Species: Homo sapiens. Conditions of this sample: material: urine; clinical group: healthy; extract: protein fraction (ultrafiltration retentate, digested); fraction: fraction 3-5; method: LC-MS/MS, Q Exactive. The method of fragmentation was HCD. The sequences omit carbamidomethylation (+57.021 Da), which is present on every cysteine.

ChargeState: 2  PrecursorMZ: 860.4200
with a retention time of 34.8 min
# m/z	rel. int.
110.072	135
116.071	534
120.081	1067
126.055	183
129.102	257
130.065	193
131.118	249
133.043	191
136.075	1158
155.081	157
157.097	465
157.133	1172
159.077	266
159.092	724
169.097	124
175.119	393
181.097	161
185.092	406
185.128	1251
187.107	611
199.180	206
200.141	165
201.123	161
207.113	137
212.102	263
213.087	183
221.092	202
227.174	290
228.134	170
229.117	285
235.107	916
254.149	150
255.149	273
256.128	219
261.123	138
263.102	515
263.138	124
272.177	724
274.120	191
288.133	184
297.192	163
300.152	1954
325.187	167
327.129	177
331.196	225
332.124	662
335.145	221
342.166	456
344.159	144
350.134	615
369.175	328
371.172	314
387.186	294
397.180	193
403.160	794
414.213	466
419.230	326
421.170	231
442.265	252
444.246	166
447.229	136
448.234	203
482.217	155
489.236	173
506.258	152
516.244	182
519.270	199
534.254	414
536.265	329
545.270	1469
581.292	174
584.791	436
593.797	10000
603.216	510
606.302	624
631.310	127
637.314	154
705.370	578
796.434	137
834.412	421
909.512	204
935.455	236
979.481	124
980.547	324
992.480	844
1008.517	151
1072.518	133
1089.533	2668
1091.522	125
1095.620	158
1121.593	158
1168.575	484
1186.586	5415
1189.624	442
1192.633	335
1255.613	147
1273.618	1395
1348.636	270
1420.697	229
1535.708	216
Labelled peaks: immonium F (120.08), immonium C(cam) (133.04), int PG (155.08), int SP-CO (157.10), a2 (157.13), int GT (159.08), int VS-H2O (169.10), y1 (175.12), int SP (185.09), b2 (185.13), int VS (187.11), int LD-CO (201.12), int FS-CO (207.11), int LD (229.12), int FS (235.11), int PGT (256.13), int DF (263.10), int LC (274.12), b3 (300.15), int DFS-H2O (332.12), y2 (335.15), int DFS (350.13), int GTEV (387.19), y3 (448.23), a5 (506.26), b5-H2O (516.24), y4 (519.27), b5 (534.25), y10-H2O(2+) (536.27), y10(2+) (545.27), int PPGTEV (581.29), y11-H2O(2+) (584.79), y11(2+) (593.80), y5 (606.30), b6 (631.31), y12(2+) (637.31), y6 (705.37), y7 (834.41), y8 (935.46), y9 (992.48), y10 (1089.53), y11-H2O (1168.58), y11 (1186.59), y12-H2O (1255.61), y12 (1273.62), y13 (1420.70), y14 (1535.71)
Proposed peptides:
1) ALDFSPPGTEVSALCR | firm
Chemical formula: C74H118N20O25S | Theoretical neutral mass: 1718.8298 Da | Share of listed intensity explained: 73% | Bond coverage: 14 of 15 | Protein's organism: Homo sapiens | Measured neutral mass: 1718.825 Da | Residues whose order the peaks leave open: A1-L2